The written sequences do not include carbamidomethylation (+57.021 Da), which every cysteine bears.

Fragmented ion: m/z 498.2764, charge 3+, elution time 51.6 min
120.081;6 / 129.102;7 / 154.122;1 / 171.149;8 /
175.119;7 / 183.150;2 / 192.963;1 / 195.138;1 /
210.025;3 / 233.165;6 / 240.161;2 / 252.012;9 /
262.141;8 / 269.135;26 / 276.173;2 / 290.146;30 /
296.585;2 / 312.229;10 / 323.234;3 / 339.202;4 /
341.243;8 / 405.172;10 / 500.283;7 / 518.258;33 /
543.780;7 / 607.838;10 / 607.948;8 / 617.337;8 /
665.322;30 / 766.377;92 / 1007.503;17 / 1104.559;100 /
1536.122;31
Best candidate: IFKPLQTFIDDR - 0.99
PTMs: none; Chemical formula: C70H109N17O19; Intensity explained: 71%; Backbone bonds with an ion: 8 of 11; Order not fixed by the main ion series: I1-K3, L5-Q6
Ions assigned: Imm-F 120.081 | y1 175.119 | a2 233.165 | internal FK 276.173 | y2 290.146 | internal PLQ 339.202 | y3 405.172 | y4 518.258 | y9-H2O^2 543.780 | y10-H2O^2 607.838 | y5 665.322 | y6 766.377 | y8 1007.503 | y9 1104.559

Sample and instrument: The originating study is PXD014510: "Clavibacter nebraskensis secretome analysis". Source species: Clavibacter nebraskensis NCPPB 2581. Experimental condition: material: bacterial secretome; strain: DOAB232 (weakly aggressive); medium: tomato xylem sap (non-host). Peptides were generated by digestion with trypsin. The instrument was Q Exactive.